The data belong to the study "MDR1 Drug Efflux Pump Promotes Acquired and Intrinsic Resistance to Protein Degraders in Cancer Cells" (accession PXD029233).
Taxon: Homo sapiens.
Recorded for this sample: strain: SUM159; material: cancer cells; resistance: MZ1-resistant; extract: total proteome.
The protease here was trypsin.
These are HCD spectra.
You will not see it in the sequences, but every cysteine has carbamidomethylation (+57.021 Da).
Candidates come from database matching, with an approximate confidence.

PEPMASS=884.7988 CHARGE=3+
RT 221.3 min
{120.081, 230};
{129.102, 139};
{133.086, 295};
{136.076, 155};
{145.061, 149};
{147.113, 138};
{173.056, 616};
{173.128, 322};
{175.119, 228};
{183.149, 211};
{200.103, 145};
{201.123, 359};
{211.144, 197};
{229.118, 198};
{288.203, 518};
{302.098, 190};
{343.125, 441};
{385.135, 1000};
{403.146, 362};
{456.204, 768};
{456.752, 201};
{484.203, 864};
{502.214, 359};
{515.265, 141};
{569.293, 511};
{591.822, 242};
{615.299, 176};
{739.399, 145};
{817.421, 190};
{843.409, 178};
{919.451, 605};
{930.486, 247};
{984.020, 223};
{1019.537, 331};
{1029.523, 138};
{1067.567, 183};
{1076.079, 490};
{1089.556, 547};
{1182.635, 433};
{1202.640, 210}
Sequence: (+43.01)-EETVLATVQALQTASHLSQQADLR, probability 40%; another sequence or form, probability 60%
Measured neutral mass: 2651.375 Da
Assignments:
b3-H2O	385.135
b4-H2O	484.203
b1	173.056
y2	288.203
y20^2+	1076.079
b3	403.146
internal TV	201.123
b4	502.214
y19^2+	1019.537
internal TV-CO	173.128
y1	175.119
y18^2+	984.020
y8-H2O^2+	456.752
internal DL	229.118
b2	302.098
y7	817.421
y9	1067.567
b5	615.299
a1	145.061
internal QA	200.103